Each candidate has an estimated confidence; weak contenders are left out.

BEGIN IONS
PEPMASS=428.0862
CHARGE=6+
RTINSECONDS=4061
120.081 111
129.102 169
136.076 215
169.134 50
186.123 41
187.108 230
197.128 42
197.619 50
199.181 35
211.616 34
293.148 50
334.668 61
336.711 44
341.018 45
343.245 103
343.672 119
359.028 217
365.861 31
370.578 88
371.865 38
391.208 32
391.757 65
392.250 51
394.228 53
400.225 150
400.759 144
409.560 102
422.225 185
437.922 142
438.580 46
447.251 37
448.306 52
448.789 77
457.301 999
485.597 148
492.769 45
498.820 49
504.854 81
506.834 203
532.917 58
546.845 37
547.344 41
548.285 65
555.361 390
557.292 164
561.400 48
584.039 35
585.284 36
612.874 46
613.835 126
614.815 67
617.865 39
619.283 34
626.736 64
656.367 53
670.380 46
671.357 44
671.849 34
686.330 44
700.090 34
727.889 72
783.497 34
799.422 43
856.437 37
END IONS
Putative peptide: ARGHYTIGKEIIDPVLDRIRKL - very high
PTMs: none
Molecular formula: C115H195N35O31
Theoretical neutral mass: 2562.4758 Da
Matched intensity: 67%
Cleavages seen: 14 of 21
Measured neutral mass: 2562.474 Da
Explained peaks:
Y immonium 136.076
internal PV-CO 169.134
internal GK 186.123
internal PV 197.128
b4^2 211.616
b5^2 293.148
b6-H2O^2 334.668
y5^2 343.245
b6^2 343.672
y9^3 370.578
b10^3 371.865
b7-H2O^2 391.208
y6-H2O^2 391.757
y6-NH3^2 392.250
a4 394.228
y6^2 400.759
b11^3 409.560
b4 422.225
b12^3 447.251
y7-NH3^2 448.789
y7^2 457.301
b13^3 485.597
b9^2 492.769
y8^2 506.834
y9-NH3^2 546.845
y9-NH3^2 13C 547.344
b10-H2O^2 548.285
y9^2 555.361
b10^2 557.292
b5 585.284
y10^2 612.874
b11^2 613.835
b12^2 670.380
b6 686.330
b13^2 727.889
b7 799.422
b8 856.437

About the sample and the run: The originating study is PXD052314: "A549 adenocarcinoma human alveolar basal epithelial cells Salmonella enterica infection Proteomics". Species listed for the study: Escherichia coli and Homo sapiens. The study asks whether proteasome-derived peptides act as antimicrobial defense peptides and how proteasome composition changes during bacterial infection. A549 lung epithelial cells were infected with Salmonella enterica for 1 or 4 hours in triplicate and analysed by whole-cell shotgun proteomics, peptidomics of proteasome-derived peptides (MAPP) and proteasome pull-down proteomics. Experimental condition: strain: A549; material: cells. The peptides were measured without protease digestion. Fragmentation by HCD; spectra measured on Orbitrap Exploris 480.